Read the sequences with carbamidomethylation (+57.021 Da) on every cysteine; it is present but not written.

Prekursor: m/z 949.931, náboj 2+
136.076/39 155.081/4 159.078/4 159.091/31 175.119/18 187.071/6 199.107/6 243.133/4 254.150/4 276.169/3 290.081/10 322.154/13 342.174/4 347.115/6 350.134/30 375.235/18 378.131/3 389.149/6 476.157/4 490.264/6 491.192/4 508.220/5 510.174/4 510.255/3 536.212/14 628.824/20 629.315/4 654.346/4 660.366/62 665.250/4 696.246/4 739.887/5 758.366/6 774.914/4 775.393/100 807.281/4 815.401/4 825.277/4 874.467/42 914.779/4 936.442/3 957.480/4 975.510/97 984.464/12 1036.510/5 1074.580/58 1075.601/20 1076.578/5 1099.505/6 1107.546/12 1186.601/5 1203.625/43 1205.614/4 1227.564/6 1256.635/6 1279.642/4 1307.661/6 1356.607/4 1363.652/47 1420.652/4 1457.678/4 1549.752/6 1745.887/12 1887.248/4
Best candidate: GEYWCEVTVN[Deamidated]GLDTVR - 99%
Modified residues: deamidation on N10 | Calculated monoisotopic mass: 1897.8516 Da | Source protein: Large ribosomal subunit protein bL9m (MRPL9, Q9BYD2) | Location: 217-232 | Species: Homo sapiens
Ions assigned:
y7: 775.393
y9: 975.510
y6: 660.366
y10: 1074.580
y12: 1363.652
y11: 1203.625
y8: 874.467
imm. Y: 136.076
imm. W: 159.091
b3: 350.134
y1: 175.119
y3: 375.235
b4: 536.212
int CE: 290.081
b2: 187.071
int WC: 347.115
int CEV: 389.149
y7-NH3: 758.366
y4: 490.264
a4: 508.220
y11-NH3: 1186.601
int WCE: 476.157
b6-H2O: 807.281
a2: 159.078
b5: 696.246
b6: 825.277

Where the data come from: The sample is from Homo sapiens. The sample: run type: fraction series; strain: Hep3B; material: cells; health: hepatocellular carcinoma; method: Q Exactive, data-dependent LC-MS/MS; fraction: fraction 24. Frag. method: HCD.